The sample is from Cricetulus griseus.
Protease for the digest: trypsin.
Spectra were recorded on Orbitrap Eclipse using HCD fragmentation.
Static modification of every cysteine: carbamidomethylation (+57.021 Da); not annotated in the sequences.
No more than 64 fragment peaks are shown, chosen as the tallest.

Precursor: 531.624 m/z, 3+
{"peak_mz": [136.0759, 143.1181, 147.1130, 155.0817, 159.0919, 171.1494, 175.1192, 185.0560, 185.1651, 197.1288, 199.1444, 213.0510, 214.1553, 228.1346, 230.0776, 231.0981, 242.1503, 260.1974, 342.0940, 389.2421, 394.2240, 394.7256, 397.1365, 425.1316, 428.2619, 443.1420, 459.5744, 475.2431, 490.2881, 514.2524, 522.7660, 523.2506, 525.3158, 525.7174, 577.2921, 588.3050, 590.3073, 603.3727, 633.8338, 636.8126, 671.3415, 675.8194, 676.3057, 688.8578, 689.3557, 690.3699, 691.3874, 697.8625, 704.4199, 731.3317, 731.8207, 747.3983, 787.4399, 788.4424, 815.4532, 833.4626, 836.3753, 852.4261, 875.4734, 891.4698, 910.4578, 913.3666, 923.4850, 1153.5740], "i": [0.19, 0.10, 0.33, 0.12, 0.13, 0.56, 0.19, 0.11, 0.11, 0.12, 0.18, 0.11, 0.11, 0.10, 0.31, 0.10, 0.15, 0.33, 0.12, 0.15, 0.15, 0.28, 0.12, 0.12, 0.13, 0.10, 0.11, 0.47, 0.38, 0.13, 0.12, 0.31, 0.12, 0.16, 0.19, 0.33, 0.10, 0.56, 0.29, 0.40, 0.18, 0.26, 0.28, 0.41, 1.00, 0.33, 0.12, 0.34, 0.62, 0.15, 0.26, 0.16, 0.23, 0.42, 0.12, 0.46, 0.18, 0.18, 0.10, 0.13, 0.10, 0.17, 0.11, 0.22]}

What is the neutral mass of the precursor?
A neutral mass of 1591.850 Da follows from (m/z − 1.00728) × 3.

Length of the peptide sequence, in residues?
13 residues long.

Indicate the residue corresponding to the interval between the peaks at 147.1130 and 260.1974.
Delta = 113.0844; match: leucine or isoleucine (L/I) (residue mass 113.0841).

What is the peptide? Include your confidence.
VVQLTEYQKDELK, high

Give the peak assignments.
- 689.36: y11-NH3(2+)
- 171.15: a2
- 688.86: y11-H2O(2+)
- 697.86: y11(2+)
- 147.11: y1
- 260.20: y2
- 633.83: y10(2+)
- 1153.57: y9
- 577.29: y9(2+)
- 136.08: imm. Y
- 199.14: b2
- 747.40: y12(2+)
- 389.24: y3
- 923.49: y7
Further peaks fit a co-eluting peptide: DNETLTELK/2 at m/z 531.77, with b2 230.08, y4 490.29, y5 603.37, y6 704.42, y7 833.46